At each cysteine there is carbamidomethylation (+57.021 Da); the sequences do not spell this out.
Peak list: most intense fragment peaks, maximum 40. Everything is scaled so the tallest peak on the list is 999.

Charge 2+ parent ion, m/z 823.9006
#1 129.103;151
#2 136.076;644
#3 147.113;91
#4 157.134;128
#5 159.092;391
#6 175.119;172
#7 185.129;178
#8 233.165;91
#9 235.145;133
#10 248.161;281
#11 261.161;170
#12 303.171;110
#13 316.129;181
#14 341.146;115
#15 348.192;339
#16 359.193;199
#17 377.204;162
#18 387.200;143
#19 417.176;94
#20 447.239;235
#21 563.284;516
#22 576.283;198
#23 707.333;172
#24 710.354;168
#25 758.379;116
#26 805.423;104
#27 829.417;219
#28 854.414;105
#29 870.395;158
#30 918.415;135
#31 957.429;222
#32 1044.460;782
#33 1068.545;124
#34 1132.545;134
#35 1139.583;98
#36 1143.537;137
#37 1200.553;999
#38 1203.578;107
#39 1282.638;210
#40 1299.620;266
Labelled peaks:
1200.553,y11
1044.460,y9
136.076,immonium Y
348.192,b3
1299.620,y12
957.429,y8
185.129,b2
175.119,y1
707.333,y6
870.395,y7
387.200,y3-NH3
1143.537,y10
157.134,a2
Matches: {"ALYVGVSSYSSEQTR": 0.99}
Mods: none
Calculated monoisotopic mass: 1645.7948 Da
Share of listed intensity explained: 48%
Protein match: L-glyceraldehyde 3-phosphate reductase (gpr2, A0ABY3Z027)
Position in protein: 166-180
Observed mass: 1645.787 Da
Residues whose order the peaks leave open: A1-L2, S10-T14

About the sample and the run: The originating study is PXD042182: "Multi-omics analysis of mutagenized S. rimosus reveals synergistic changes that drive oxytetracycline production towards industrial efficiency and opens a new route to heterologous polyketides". The specimen is from Streptomyces rimosus subsp. rimosus. Sample conditions: material: cells. Proteolysis was carried out with trypsin. Measured on Q Exactive HF. Fragment peaks have been charge-reduced to 1+ wherever their charge could be determined.